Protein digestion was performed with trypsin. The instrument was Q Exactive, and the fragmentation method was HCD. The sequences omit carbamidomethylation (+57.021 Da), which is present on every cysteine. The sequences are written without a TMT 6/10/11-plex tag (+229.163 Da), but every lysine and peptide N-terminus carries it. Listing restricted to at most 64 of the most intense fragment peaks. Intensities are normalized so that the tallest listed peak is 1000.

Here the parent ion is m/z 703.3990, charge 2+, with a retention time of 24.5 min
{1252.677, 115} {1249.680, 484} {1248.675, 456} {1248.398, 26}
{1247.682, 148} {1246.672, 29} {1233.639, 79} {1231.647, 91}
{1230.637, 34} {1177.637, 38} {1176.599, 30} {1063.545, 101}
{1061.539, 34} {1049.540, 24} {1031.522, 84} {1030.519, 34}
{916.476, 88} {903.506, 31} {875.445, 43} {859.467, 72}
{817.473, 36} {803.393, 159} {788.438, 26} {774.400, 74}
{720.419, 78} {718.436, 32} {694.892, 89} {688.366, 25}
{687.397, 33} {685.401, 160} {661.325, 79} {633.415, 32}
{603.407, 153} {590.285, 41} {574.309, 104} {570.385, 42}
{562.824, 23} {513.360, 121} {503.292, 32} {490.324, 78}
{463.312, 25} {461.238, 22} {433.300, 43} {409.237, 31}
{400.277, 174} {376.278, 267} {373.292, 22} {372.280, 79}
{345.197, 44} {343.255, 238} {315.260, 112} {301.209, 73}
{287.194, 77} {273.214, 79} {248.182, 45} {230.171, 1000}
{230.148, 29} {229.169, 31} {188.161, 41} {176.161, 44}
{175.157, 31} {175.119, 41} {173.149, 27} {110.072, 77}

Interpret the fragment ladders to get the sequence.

In neutral form, the 2+ precursor at m/z 703.3990 has a mass of 1404.783 Da.

The y-ion series, read from the C-terminus, with a start of 19.018 (water plus a proton):
y1 376.278: +357.260 = K(+229.16)
y2 490.324: +114.046 = N
y3 603.407: +113.083 = L/I
y4 718.436: +115.029 = D
y6 903.506: +185.070 = a gap that may be A + N, or G + Q (this step gives no order)
y7 1063.545: +160.039 = C(+57.02)
Delta mass, final y ion to intact peptide (MH+): 342.25 = L/I with the terminal +229.16

b ladder, starting at 1.007 for a proton, read from the N-terminus:
b1 343.255: +342.248 = L/I with the terminal +229.16
b2 503.292: +160.037 = C(+57.02)
b4 688.366: +185.074 = a gap that may be A + N, or G + Q (this step gives no order)
b5 803.393: +115.027 = D
b6 916.476: +113.083 = L/I
b7 1030.519: +114.043 = N
Last b ion to MH+ minus water: 357.26 = K(+229.16)

That gives LC[185.074 Da]DLNK; these steps do not settle the rest. Read L as L or I.

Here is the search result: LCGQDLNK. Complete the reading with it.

The gap of 185.074 is GQ, calculated 185.080.
Whole peptide: calculated 1404.780 Da, measured 1404.783.

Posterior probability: 99%
Fragment assignments: cleaved tag (230.171), y1 (376.278), b1 (343.255), b5 (803.393), y3 (603.407), a1 (315.260), y7 (1063.545), precursor-NH3(2+) (694.892), b6 (916.476), y2 (490.324), b7 (1030.519), y4 (718.436), b2 (503.292), y6 (903.506), b4 (688.366)